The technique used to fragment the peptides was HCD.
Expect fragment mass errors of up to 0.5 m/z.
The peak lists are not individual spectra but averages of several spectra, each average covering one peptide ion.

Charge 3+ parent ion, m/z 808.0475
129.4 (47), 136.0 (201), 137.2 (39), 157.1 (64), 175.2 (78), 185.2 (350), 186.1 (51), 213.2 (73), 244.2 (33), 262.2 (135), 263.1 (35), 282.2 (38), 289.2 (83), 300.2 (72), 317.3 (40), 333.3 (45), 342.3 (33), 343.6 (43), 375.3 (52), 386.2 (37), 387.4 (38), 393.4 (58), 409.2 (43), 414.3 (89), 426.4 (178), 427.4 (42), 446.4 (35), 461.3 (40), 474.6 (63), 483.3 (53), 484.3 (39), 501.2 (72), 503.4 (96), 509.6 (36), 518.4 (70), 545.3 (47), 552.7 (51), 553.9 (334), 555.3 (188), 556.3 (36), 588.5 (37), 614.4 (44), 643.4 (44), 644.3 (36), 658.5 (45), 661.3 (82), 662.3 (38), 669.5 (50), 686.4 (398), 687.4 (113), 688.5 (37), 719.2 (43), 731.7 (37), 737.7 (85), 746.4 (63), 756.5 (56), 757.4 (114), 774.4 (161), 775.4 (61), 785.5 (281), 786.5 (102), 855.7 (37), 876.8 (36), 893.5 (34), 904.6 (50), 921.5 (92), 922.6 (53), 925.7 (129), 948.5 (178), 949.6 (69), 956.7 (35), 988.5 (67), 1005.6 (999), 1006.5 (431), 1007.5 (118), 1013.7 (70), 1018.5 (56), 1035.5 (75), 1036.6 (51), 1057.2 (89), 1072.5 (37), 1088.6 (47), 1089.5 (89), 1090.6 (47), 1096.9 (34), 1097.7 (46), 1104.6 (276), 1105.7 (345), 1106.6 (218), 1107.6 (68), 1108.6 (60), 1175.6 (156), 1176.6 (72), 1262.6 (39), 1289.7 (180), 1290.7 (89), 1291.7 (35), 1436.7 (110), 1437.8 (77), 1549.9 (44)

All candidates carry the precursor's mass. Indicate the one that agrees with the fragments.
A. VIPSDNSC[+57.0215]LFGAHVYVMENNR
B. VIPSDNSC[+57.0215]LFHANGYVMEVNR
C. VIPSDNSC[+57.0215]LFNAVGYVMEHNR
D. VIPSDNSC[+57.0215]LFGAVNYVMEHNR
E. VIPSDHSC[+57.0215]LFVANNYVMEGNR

Selected: C, VIPSDNSC[+57.0215]LFNAVGYVMEHNR.

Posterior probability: 99%
Explained peaks: 175.2 [y1]; 289.2 [y2]; 426.4 [y3]; 555.3 [y4]; 686.4 [y5]; 785.5 [y6]; 948.5 [y7]; 1005.6 [y8]; 503.4 [y8²⁺]; 1104.6 [y9]; 1175.6 [y10]; 588.5 [y10²⁺]; 1289.7 [y11]; 1436.7 [y12]; 719.2 [y12²⁺]; 1549.9 [y13]; 1013.7 [y17²⁺]; 1057.2 [y18²⁺]; 1105.7 [y19²⁺]; 213.2 [b2]; 409.2 [y3-NH3]; 988.5 [y8-NH3]; 925.7 [b17-H2O²⁺]; 185.2 [a2]; 737.7 [y19³⁺ or b14²⁺]; 136.0 [immonium Y]; 427.4 [y3 13C]; 556.3 [y4 13C]; 687.4 [y5 13C]; 786.5 [y6 13C]; 949.6 [y7 13C]; 1006.5 [y8 13C]; 1176.6 [y10 13C]; 1290.7 [y11 13C]; 1437.8 [y12 13C]